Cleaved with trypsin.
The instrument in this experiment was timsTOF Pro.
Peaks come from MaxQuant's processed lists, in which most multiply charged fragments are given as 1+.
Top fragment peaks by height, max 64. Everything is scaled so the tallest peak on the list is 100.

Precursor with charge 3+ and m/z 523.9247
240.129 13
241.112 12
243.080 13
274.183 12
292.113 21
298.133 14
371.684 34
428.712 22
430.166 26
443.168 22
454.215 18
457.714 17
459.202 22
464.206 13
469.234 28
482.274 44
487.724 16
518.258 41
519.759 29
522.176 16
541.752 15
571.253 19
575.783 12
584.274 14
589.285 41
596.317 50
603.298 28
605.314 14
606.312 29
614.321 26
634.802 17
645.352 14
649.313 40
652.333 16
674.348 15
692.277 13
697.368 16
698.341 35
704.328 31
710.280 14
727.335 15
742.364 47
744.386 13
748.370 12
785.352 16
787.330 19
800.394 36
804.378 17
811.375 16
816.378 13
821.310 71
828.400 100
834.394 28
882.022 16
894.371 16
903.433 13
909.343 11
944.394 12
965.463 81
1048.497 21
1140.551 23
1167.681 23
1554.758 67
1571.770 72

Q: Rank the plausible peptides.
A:
1. RVPENTMHAMQQK	99%

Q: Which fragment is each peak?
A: 371.68 (y6 2+); 459.20 (internal-AMQQ); 482.27 (b4); 487.72 (y8 2+); 518.26 (precursor-NH3 3+); 584.27 (b10 2+); 596.32 (b5); 605.31 (y5); 697.37 (b6); 698.34 (y12-H2O 2+); 742.36 (y6); 811.38 (b7-NH3); 828.40 (b7); 965.46 (b8)

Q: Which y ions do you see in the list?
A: y5, y6 and y8.